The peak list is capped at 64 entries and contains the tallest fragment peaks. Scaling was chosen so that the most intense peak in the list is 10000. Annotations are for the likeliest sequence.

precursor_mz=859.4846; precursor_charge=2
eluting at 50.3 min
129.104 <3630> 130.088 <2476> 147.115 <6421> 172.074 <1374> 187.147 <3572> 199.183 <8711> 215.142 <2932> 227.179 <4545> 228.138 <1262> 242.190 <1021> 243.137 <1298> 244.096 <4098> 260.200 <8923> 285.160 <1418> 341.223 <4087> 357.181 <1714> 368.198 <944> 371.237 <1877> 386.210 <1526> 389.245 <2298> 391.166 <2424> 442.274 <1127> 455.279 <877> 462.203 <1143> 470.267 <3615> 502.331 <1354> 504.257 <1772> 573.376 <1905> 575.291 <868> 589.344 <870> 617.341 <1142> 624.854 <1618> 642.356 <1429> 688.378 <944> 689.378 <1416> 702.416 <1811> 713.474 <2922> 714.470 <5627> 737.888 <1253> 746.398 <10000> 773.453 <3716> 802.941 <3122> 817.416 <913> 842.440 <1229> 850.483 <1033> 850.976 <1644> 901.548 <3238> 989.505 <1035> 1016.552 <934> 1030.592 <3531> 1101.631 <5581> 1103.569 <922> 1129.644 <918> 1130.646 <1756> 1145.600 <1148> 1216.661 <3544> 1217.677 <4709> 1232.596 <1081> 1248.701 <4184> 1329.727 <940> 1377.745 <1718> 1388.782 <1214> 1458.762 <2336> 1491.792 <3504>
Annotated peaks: 129.104 [y1-H2O], 130.088 [y1-NH3], 147.115 [y1], 199.183 [a2], 215.142 [int(LE-CO)], 227.179 [b2], 228.138 [int(IN)], 242.190 [y2-H2O], 243.137 [int(LE)], 244.096 [int(NE)], 260.200 [y2], 341.223 [b3], 357.181 [int(INE)], 371.237 [y3-H2O], 389.245 [y3], 391.166 [int(NEF)], 442.274 [y8-H2O++], 462.203 [int(NEFA)], 470.267 [b4], 502.331 [y4], 589.344 [a5], 617.341 [b5], 624.854 [y11++], 688.378 [b6], 689.378 [y12++], 702.416 [y6], 737.888 [y13-NH3++], 746.398 [y13++], 773.453 [y7], 802.941 [y14++], 817.416 [b7], 850.483 [p-H2O++], 850.976 [p-NH3++], 901.548 [y8], 1016.552 [b9], 1030.592 [y9], 1101.631 [y10], 1145.600 [b10], 1248.701 [y11], 1329.727 [b12], 1377.745 [y12], 1458.762 [b13], 1491.792 [y13]
First choice: IINEFAEKAEALEIK
ID confidence: secure
Calculated mass: 1716.9298 Da | Mass error: +14.5 ppm | Share of listed intensity explained: 75% | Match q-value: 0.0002 | Taxon: Carnobacterium divergens | Measured neutral mass: 1716.955 Da | Order taken from the database: none

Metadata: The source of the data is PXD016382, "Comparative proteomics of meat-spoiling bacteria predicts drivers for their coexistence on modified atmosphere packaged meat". Experimental condition: material: bacterial cells; medium: meat simulation medium; time: exponential growth phase. Protease: trypsin. Run on Q Exactive HF-X, fragmented with HCD.